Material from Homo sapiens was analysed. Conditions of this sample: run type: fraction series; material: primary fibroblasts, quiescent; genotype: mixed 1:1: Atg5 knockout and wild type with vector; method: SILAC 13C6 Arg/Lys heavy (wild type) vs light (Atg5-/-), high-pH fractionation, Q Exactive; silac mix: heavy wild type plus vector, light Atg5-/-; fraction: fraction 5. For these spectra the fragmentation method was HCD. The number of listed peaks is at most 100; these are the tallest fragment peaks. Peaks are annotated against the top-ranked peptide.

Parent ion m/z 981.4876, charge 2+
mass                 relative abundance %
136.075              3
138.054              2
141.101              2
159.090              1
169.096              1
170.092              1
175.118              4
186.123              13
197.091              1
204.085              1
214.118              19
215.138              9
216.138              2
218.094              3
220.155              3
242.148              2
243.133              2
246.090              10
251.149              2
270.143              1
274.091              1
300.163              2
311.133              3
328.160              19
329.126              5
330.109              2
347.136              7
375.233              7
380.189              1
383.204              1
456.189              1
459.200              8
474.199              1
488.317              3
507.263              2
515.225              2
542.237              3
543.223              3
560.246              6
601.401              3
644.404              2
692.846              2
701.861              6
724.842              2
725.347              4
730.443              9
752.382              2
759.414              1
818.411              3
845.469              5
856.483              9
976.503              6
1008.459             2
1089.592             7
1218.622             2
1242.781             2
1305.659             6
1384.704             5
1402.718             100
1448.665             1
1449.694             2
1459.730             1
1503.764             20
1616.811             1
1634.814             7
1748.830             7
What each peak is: y1 +R 175.118; y3 +SI 375.233; y4 +I 488.317; y5 +I 601.401; y6 +E 730.443; y7 +D 845.469; y8 +M 976.503; y9 +L 1089.592; y11 +SE 1305.659; y12 +P 1402.718; y12^2+ 701.861; y13 +T 1503.764; y13^2+ 752.382; y14 +M 1634.814; b2 +NV 214.118; b3 +N 328.160; b4 +M 459.200; b5 +T 560.246; y12-H2O 1384.704; b2-NH3 197.091; b3-NH3 311.133; b5-H2O 542.237; b5-NH3 543.223; a2 186.123; a3 300.163; internal-EL-CO 215.138; internal-NM-CO 218.094; internal-EL 243.133; internal-NM 246.090; internal-NMT-H2O 329.126; internal-NMT 347.136
Proposed peptide: NVNMTPSELMDEIISIR
Conf.: 99%
Other candidates: none
Mods: none
Formula: C82H140N22O29S2
Explained intensity: 80%
Bonds covered: 13 of 16
Order taken from the database: N1-V2, S7-E8, S15-I16